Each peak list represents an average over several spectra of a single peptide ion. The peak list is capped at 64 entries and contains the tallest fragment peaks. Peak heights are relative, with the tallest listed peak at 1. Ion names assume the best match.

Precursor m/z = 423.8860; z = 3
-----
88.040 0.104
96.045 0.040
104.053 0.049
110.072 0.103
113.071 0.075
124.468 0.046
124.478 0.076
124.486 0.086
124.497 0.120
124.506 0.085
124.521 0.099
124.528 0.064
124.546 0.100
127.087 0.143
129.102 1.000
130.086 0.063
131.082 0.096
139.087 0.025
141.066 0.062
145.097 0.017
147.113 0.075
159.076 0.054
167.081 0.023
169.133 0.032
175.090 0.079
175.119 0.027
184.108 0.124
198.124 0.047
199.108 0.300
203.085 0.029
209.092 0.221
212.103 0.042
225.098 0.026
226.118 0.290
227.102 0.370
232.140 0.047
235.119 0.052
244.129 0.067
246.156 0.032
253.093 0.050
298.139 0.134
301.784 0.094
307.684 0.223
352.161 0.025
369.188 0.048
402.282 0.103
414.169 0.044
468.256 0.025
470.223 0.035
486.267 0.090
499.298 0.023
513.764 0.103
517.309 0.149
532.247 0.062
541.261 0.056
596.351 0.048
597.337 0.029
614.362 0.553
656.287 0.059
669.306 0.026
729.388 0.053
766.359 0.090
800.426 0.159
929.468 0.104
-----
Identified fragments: y1-18 at 129.102, y5 at 614.362, b2-17 at 227.102, b2-18 at 226.118, y5^2 at 307.684, y7 at 800.426, y4 at 517.309, int PEA at 298.139, y8 at 929.468, a1 at 88.040, y3 at 402.282, y9^2 at 513.764, y1 at 147.113, b2 at 244.129, y1-17 at 130.086, b6 at 656.287, b5 at 541.261, y6 at 729.388, int PDR at 369.188, y5-18 at 596.351, b4 at 470.223, y5-17 at 597.337, int PDRV at 468.256, y4-18 at 499.298
Sequence: DKPEADPDRVK (0.99)
Mods: none | Calculated monoisotopic mass: 1268.6361 Da | Protein: Translation initiation factor IF-2 (infB, P0A705) | Location: 501-511 | Protein's organism: Escherichia coli | Stretches of unproven order: D1-K2, R9-V10

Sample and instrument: The sample under study is from Escherichia coli. The spectra were recorded with HCD fragmentation.